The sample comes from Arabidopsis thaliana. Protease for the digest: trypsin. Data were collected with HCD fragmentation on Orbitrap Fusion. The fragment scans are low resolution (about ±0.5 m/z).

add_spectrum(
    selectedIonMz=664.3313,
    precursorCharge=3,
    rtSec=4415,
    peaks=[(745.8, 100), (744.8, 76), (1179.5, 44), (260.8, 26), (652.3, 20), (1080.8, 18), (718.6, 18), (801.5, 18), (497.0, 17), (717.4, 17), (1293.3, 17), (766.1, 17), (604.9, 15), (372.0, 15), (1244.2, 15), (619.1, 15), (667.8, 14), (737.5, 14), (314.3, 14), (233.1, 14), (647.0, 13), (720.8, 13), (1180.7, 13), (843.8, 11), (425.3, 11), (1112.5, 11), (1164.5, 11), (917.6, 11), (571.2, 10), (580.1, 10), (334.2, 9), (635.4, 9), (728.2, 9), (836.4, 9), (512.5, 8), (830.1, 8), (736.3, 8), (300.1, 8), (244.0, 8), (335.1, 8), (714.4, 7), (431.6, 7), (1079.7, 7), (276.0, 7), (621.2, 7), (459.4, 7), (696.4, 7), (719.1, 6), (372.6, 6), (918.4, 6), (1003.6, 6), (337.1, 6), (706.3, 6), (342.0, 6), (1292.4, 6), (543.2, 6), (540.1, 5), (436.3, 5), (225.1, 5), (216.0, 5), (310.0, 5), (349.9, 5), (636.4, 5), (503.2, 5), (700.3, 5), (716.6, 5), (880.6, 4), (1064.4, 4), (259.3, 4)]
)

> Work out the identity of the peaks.
a(2) 233.1
b(3)-H2O 372.0
y(8) 2+ 459.4
y(13) 3+ 497.0
b(4) 503.2
y(11) 2+ 647.0
y(12) 2+ 696.4
y(6)-NH3 700.3
y(6) 717.4
y(13) 2+ 744.8
y(14) 2+ 801.5
y(8) 917.6
y(9) 1064.4
y(10) 1179.5
y(10) iso1 1180.7

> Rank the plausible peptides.
EMEIPVIDFAELDGEKR
P(correct): 0.99
Not ruled out: none

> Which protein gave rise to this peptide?
1-aminocyclopropane-1-carboxylate oxidase 1 (ACO1, Q9ZUN4), residues 8 to 24.

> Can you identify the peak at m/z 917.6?
The signal at m/z 917.6 is annotated y(8): the last 8 residues (AELDGEKR), charge 1+.

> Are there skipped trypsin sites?
1, C-terminal to K16.